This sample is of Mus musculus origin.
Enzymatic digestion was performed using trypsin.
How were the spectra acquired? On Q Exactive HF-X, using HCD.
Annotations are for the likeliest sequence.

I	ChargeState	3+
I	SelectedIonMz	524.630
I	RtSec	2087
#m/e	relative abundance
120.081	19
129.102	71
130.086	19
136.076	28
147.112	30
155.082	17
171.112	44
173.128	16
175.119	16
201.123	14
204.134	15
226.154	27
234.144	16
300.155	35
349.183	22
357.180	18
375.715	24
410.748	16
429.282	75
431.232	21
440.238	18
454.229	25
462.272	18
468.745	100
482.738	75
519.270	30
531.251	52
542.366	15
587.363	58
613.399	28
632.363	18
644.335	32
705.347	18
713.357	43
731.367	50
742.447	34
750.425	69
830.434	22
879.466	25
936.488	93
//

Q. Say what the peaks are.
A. 147.112 -> y1 +K; 204.134 -> y2 +G; 429.282 -> y4 +PK; 542.366 -> y5 +L; 613.399 -> y6 +A; 742.447 -> y7 +E; 531.251 -> b5; 644.335 -> b6 +L; 731.367 -> b7 +S; 830.434 -> b8 +V; 129.102 -> y1-H2O; 130.086 -> y1-NH3; 713.357 -> b7-H2O; 357.180 -> b7-H2O^2; 300.155 -> int(VEA)

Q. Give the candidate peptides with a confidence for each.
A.
1. RGTTDLSVEALPKGK, 99%